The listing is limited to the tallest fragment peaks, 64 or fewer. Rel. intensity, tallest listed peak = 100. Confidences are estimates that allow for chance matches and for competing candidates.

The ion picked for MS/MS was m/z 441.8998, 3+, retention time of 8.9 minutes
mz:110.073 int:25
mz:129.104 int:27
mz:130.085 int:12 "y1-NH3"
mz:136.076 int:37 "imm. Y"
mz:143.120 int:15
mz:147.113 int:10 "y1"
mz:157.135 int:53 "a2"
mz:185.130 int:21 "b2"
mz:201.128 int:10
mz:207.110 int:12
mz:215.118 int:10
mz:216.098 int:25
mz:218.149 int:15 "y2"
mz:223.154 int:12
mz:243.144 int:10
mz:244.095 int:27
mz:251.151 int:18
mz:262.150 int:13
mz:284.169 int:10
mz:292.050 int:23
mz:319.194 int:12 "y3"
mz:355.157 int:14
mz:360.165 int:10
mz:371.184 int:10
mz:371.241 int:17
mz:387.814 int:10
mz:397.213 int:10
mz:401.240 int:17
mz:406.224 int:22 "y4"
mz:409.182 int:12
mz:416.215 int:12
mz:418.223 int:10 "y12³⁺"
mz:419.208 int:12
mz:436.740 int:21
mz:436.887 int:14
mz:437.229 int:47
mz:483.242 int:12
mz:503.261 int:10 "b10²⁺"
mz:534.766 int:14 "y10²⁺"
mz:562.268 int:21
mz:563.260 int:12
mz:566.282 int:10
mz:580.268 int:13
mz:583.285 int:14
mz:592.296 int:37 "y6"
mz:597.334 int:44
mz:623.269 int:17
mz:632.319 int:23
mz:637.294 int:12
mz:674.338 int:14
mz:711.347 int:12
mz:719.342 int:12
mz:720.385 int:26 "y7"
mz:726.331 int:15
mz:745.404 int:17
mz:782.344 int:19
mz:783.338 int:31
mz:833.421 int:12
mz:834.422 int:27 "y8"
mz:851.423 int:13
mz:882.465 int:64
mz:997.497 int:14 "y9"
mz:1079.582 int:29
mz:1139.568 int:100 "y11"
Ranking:
1. AIAAYNKGESTAK, 99%
Theoretical neutral mass: 1322.6830 Da; Share of listed intensity explained: 33%; Bond coverage: 11 of 12; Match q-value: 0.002; Source protein: HMGB1 (Os06g0728000, B9FR00); Protein's organism: Oryza sativa

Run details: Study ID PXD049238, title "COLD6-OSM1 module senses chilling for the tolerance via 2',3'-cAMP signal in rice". The analysed material came from Oryza sativa. Recorded for this sample: material: seedlings; genotype: COLD6ind-GFP transgenic; treatment: chilling 4 °C; time: 1 h chilling, three-leaf stage; extract: anti-GFP immunoprecipitate. Digest: trypsin. For these measurements the instrument was TripleTOF 5600.